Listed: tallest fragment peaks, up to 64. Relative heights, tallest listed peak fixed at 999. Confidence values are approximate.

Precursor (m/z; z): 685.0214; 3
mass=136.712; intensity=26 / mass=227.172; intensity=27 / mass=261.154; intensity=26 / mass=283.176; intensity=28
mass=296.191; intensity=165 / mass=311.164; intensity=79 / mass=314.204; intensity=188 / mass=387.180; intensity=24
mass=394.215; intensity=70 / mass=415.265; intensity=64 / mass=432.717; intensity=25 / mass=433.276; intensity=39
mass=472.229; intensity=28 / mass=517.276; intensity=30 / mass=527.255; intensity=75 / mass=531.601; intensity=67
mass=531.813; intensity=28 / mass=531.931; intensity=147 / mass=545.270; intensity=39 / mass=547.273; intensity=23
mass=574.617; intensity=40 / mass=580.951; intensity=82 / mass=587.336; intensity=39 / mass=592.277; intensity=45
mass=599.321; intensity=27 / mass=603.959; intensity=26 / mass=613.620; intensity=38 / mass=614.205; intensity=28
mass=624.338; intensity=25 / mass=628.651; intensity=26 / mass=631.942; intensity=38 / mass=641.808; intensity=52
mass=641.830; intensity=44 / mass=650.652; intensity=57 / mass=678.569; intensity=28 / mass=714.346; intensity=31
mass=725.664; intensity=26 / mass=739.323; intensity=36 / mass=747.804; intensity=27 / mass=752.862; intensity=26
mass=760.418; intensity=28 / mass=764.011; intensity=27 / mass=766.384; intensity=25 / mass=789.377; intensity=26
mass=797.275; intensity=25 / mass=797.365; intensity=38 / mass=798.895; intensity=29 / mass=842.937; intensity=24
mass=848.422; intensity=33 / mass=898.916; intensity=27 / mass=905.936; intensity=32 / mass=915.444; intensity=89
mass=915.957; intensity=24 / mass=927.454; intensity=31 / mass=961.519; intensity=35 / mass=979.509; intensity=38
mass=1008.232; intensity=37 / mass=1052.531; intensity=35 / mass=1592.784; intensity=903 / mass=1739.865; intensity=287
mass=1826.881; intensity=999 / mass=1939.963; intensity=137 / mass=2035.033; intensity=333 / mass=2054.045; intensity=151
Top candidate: LLSFPNVVMTSHQGFFTK (99%)
Molecular formula: C96H145N23O25S; Calculated mass: 2052.0503 Da; Mass error: -3.8 ppm; Share of listed intensity explained: 54%; Bond coverage: 9 of 17; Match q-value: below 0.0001; Observed mass: 2052.042 Da
Peak identities: 599.321: y5, 432.717: y7++, 1052.531: y9, 592.277: y10++, 641.808: y11++, 1592.784: y14, 1739.865: y15, 1826.881: y16, 1939.963: y17, 227.172: b2, 314.204: b3, 296.191: b3-H2O

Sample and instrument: The digest was prepared with trypsin.